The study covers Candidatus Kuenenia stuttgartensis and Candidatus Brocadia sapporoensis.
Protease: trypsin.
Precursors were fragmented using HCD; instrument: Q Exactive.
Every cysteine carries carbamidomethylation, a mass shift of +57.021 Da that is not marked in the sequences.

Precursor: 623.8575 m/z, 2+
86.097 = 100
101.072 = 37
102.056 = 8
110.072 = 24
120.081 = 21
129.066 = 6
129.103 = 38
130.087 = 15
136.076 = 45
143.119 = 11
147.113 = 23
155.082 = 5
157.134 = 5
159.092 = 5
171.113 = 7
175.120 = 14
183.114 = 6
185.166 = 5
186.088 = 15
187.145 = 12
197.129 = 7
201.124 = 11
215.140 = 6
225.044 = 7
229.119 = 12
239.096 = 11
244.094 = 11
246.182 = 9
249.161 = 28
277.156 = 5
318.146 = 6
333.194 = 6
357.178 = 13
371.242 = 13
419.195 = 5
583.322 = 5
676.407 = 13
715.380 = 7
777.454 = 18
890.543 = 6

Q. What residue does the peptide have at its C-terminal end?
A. K (lysine).

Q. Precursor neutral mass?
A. From (m/z − 1.00728) × 2 we get 1245.700 Da.

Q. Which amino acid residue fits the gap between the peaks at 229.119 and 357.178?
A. The separation is 128.059, consistent with glutamine (Q) at residue mass 128.059.

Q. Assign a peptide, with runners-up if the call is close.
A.
#1 LDQLTGPYIVK (99%)

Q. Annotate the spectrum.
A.
y1: 147.113
y2: 246.182
y6: 676.407
y7: 777.454
y8: 890.543
b2: 229.119
b3: 357.178
y1-H2O: 129.103
y1-NH3: 130.087
a2: 201.124
int GP: 155.082
int LT-CO: 187.145
int LT-H2O: 197.129
int LT: 215.140
int DQ: 244.094
int YI-CO: 249.161
int YI: 277.156
int GPY: 318.146
int TGPY: 419.195
L/I immonium: 86.097
Q immonium: 101.072
Y immonium: 136.076

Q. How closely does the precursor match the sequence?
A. Computed m/z 623.8557, giving +2.9 ppm error.

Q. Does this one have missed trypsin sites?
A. It has none.

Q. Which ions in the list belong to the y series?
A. y1, y2, y6, y7 and y8.